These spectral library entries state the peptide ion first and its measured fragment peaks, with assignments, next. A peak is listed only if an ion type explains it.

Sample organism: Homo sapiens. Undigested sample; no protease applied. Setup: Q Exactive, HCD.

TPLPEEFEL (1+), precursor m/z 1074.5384
120.08 10 F immonium; 171.11 8 a2; 183.15 3 int. PL-CO; 199.11 16 b2; 211.14 4 int. PL
227.10 22 int. PE; 231.10 1 int. EE-CO; 243.13 4 y2-H2O; 249.12 2 int. EF-CO; 259.09 2 int. EE
259.11 3 int. EF-H2O; 261.14 3 y2; 277.12 6 int. EF; 312.19 13 b3; 338.13 2 int. PEE-H2O
340.19 3 int. LPE; 356.14 53 int. PEE; 388.15 5 int. EEF-H2O; 406.16 7 int. EEF; 408.21 2 y3
409.24 7 b4; 437.24 3 int. PLPE; 469.23 6 int. LPEE; 503.21 32 int. PEEF; 510.29 3 a5
519.24 1 y4-H2O; 520.28 2 b5-H2O; 535.20 1 int. EEFE; 537.25 3 y4; 538.29 13 b5
566.28 4 int. PLPEE; 632.26 41 int. PEEFE; 639.33 6 a6; 649.32 6 b6-H2O; 667.33 23 b6
713.35 4 int. PLPEEF; 745.34 17 y6-H2O; 763.35 100 y6; 786.40 8 a7; 796.39 9 b7-H2O
814.40 12 b7; 858.42 1 y7-H2O; 876.43 14 y7; 915.44 4 a8; 925.43 6 b8-H2O
943.44 20 b8; 973.49 6 y8; 1056.52 6 precursor-H2O
Posterior probability: 0.99